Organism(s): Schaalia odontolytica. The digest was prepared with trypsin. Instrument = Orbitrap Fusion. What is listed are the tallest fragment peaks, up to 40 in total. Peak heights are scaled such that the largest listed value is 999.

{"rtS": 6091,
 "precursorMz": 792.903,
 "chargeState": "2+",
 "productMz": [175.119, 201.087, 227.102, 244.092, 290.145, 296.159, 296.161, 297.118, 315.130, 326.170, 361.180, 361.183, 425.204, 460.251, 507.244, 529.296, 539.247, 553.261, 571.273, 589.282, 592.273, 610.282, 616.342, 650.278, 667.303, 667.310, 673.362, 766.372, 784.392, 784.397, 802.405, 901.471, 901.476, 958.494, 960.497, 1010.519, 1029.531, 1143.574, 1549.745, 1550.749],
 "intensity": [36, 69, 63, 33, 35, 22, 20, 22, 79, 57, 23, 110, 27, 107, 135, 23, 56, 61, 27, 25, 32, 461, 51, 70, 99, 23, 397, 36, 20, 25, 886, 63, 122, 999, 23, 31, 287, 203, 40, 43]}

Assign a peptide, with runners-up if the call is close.
QIAENAGVEGGVVADR
Reliability: very high

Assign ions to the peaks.
958.494  y10
802.405  y8
610.282  b6-NH3
673.362  y7
1029.531  y11
1143.574  y12
901.476  y9
361.183  y3
460.251  y4
667.303  b7-NH3
315.130  internal-AEN
201.087  internal-AE
539.247  b5-NH3
616.342  y6
175.119  y1
766.372  b8-NH3
290.145  y2
244.092  internal-EN
425.204  b4-NH3
784.397  y8-H2O
297.118  internal-AEN-H2O
296.161  b3-NH3
784.392  precursor-NH3^2